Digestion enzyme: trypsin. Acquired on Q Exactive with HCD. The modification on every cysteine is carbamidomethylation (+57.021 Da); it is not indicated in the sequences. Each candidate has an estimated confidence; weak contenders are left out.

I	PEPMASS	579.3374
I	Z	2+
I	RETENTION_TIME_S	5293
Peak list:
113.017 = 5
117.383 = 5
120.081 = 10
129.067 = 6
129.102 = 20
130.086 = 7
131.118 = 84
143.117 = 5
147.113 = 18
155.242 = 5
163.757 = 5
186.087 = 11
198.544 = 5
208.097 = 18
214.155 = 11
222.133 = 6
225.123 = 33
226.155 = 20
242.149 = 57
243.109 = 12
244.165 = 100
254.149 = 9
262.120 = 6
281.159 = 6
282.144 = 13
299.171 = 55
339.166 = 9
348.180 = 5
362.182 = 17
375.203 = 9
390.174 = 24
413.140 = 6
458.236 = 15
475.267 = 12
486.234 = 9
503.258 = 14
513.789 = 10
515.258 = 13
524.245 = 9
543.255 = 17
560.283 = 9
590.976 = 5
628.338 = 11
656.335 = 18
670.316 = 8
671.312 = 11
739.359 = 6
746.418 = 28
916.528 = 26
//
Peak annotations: 244.165 is y2 | 242.149 is b2 | 299.171 is b3 | 225.123 is b2-NH3 | 746.418 is y7 | 916.528 is y9 | 390.174 is int GANF | 129.102 is y1-H2O | 226.155 is y2-H2O | 147.113 is y1 | 282.144 is b3-NH3 | 243.109 is int GAN | 186.087 is int QG | 214.155 is a2 | 120.081 is imm F | 375.203 is int NFI | 130.086 is y1-NH3 | 281.159 is b3-H2O | 129.067 is int GA | 262.120 is int NF
Sequences that fit: {"IQGIGANFIPK": "very strong"}
Modifications: none
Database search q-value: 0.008
Observed mass: 1156.660 Da